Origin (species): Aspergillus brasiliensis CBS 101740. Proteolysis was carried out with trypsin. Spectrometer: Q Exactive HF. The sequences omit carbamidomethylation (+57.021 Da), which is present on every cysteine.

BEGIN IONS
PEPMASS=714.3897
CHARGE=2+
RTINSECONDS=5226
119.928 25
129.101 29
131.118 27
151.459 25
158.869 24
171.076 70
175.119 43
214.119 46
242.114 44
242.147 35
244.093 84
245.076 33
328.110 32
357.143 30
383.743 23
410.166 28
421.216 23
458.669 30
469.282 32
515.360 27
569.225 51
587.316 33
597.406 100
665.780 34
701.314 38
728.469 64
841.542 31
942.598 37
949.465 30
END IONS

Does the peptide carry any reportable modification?
Yes, the peptide has acetylation on the N-terminus.

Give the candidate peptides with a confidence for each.
[+42.0106]-AGADETLAAAAAILK
Estimated confidence: 0.99
Competing matches: none

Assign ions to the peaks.
- 515.360: y5
- 728.469: y8
- 841.542: y9
- 942.598: y10
- 171.076: b2
- 242.114: b3
- 357.143: b4
- 129.101: y1-H2O
- 569.225: b6-H2O
- 214.119: a3
- 244.093: int GAD